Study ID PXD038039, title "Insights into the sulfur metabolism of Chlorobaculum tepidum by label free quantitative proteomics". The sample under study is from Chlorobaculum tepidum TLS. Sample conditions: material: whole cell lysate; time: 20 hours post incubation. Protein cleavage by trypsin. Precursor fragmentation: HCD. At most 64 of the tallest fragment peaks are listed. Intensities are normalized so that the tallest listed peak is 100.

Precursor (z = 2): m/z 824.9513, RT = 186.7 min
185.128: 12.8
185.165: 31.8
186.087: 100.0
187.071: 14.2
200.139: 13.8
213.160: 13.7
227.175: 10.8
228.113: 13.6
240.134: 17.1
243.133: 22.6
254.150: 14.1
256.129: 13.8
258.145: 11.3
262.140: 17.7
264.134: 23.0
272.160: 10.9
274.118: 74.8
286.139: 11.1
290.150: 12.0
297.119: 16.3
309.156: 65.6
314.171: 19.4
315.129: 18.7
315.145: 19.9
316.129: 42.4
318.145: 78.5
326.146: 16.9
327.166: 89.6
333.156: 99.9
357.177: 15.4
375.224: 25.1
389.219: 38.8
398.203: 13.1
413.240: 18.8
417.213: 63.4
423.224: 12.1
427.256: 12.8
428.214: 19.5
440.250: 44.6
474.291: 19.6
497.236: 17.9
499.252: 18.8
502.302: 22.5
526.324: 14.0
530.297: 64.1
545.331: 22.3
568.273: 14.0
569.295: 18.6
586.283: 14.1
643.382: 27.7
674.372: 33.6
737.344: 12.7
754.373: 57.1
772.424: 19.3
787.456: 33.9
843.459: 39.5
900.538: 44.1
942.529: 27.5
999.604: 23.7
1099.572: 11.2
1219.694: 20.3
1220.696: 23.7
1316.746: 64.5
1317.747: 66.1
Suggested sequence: NAFPGYVLIEAVLDK
How sure: 0.99
Next best: none found
PTMs: none
Chemical formula: C78H121N17O22
Precursor mass error: +0.5 ppm
Share of listed intensity explained: 50%
Bonds covered: 11 of 14
Source protein: Transcription termination/antitermination protein NusG (nusG, Q8KG20)
Measured neutral mass: 1647.888 Da
Stretches of unproven order: N1-A2, G5-Y6, D14-K15
Ion assignments:
b2: 186.087
y2: 262.140
int(IEA): 314.171
b3-H2O: 315.145
b3-NH3: 316.129
int(PGY): 318.145
b3: 333.156
y3: 375.224
int(IEAV): 413.240
int(PGYV): 417.213
int(LIEA): 427.256
y4: 474.291
int(PGYVL): 530.297
y5: 545.331
int(PGYVLI): 643.382
y6: 674.372
y7: 787.456
y8: 900.538
y9: 999.604
y11: 1219.694
y11 iso1: 1220.696
y12: 1316.746
y12 iso1: 1317.747